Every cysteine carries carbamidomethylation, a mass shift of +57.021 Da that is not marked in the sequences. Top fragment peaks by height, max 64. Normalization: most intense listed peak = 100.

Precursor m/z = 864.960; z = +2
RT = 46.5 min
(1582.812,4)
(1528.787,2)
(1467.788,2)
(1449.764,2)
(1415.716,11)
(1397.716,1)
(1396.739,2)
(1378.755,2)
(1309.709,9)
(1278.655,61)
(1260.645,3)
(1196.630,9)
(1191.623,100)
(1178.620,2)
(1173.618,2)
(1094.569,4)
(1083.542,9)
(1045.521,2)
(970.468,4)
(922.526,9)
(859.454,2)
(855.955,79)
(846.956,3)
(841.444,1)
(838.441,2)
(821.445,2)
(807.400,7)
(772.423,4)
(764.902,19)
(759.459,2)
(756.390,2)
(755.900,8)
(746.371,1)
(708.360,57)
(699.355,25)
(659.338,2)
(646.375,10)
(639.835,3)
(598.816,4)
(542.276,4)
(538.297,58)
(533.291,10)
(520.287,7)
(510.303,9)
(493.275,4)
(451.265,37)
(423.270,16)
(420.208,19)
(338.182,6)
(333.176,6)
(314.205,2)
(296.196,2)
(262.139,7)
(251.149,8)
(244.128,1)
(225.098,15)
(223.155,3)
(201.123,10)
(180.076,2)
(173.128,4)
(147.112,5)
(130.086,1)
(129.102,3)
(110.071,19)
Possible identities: {"SLLHSPGDYILLSADK": "very strong, 99%"}
Modified residues: none; Neutral mass: 1727.905 Da
Explained peaks:
(1582.812,4) b15
(1528.787,2) y14
(1467.788,2) b14
(1449.764,2) b14-H2O
(1415.716,11) y13
(1397.716,1) ?
(1396.739,2) b13
(1378.755,2) ?
(1309.709,9) b12
(1278.655,61) y12
(1260.645,3) y12-H2O
(1196.630,9) b11
(1191.623,100) y11
(1178.620,2) b11-H2O
(1173.618,2) y11-H2O
(1094.569,4) y10
(1083.542,9) b10
(1045.521,2) ?
(970.468,4) b9
(922.526,9) y8
(859.454,2) ?
(855.955,79) parent-H2O(2+)
(846.956,3) ?
(841.444,1) ?
(838.441,2) ?
(821.445,2) y15(2+)
(807.400,7) b8
(772.423,4) ?
(764.902,19) y14(2+)
(759.459,2) y7
(756.390,2) y14-NH3(2+)
(755.900,8) y14-H2O(2+)
(746.371,1) ?
(708.360,57) y13(2+)
(699.355,25) y13-H2O(2+)
(659.338,2) internal PGDYIL
(646.375,10) y6
(639.835,3) y12(2+)
(598.816,4) b11(2+)
(542.276,4) b10(2+)
(538.297,58) b5
(533.291,10) y5
(520.287,7) b5-H2O
(510.303,9) a5
(493.275,4) ?
(451.265,37) b4
(423.270,16) a4
(420.208,19) y4
(338.182,6) internal LHS
(333.176,6) y3
(314.205,2) b3
(296.196,2) b3-H2O
(262.139,7) y2
(251.149,8) internal LH
(244.128,1) y2-H2O
(225.098,15) internal HS
(223.155,3) internal LH-CO
(201.123,10) b2
(180.076,2) ?
(173.128,4) a2
(147.112,5) y1
(130.086,1) y1-NH3
(129.102,3) y1-H2O
(110.071,19) imm(H)

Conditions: These are HCD spectra. Sample: chemically synthesised peptides.